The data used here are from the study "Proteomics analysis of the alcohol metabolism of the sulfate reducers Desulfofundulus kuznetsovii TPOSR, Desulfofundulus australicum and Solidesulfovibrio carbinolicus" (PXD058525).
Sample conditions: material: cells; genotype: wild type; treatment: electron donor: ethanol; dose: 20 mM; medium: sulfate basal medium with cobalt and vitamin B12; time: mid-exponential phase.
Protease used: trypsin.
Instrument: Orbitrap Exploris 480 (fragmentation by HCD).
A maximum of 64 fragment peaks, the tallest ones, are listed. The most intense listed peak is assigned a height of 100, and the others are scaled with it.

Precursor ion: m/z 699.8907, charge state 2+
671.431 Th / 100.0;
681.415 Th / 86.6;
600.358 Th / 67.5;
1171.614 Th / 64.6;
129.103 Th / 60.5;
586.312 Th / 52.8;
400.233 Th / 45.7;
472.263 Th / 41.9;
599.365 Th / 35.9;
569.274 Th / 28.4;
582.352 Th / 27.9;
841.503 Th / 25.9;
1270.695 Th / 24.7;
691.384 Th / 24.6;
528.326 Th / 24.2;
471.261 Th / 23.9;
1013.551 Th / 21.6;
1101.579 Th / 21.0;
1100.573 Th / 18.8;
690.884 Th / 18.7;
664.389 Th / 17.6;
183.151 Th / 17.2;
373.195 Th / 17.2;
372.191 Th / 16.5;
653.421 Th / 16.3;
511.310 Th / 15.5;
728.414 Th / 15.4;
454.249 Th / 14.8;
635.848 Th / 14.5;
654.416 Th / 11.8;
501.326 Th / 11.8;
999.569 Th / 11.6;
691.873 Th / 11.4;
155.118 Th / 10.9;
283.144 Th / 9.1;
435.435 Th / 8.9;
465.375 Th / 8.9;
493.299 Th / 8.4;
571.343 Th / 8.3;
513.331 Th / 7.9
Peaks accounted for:
400.23	y4
528.33	y5 +K
599.37	y6 +A
728.41	y7 +E
841.50	y8 +L
1013.55	y10 +GD
1100.57	y11 +S
1171.61	y12 +A
586.31	y12^2+
1270.70	y13 +V
635.85	y13^2+
999.57	b10
511.31	y5-17
582.35	y6-17
690.88	prec-18^2+
691.38	prec-17^2+
1101.58	y11 13C
Top candidate: KVASGDLEAKPAGR
Match probability: 99%
Modifications: none; Molecular formula: C59H103N19O20; Error: +3.0 ppm; Share of listed intensity explained: 43%; Backbone bonds with an ion: 9 of 13; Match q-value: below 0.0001; From protein: Methyl-accepting chemotaxis protein (C3Y92_13485, A0A4P6HPY8); Residues: 298-311; Stretches of unproven order: G5-D6, P11-R14